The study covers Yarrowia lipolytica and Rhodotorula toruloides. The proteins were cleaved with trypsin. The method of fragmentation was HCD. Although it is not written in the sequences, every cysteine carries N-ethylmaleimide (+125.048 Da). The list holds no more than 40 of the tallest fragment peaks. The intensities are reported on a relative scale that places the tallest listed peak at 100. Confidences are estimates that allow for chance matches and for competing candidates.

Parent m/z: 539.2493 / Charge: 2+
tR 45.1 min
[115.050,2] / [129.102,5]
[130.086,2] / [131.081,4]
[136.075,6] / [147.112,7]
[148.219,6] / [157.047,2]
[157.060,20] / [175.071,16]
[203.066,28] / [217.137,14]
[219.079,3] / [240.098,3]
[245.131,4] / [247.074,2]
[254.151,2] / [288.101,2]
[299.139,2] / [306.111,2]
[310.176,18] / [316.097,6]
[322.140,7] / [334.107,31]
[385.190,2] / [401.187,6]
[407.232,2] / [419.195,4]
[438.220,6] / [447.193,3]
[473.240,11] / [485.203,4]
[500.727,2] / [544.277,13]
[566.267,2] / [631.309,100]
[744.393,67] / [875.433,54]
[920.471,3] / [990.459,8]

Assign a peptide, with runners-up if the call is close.
SDMISAYYK
Conf.: confident
Competing matches: nothing close

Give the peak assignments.
mz,ion
129.10,y1-H2O+
130.09,y1-NH3+
136.08,imm. Y
147.11,y1+
175.07,a2+
203.07,b2+
217.14,int. MI-CO
219.08,int. DM-CO
245.13,int. MI
247.07,int. DM
306.11,a3+
310.18,y2+
316.10,b3-H2O+
322.14,int. SAY
334.11,b3+
419.20,a4+
438.22,y7++
447.19,b4+
473.24,y3+
485.20,int. SAYY
544.28,y4+
631.31,y5+
744.39,y6+
875.43,y7+
990.46,y8+

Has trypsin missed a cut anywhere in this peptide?
The peptide contains none.

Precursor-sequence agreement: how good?
The calculated m/z equals 539.2497; accordingly, the error equals -0.7 ppm.

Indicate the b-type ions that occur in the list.
b2, b3 and b4.

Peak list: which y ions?
y1, y2, y3, y4, y5, y6, y7 and y8.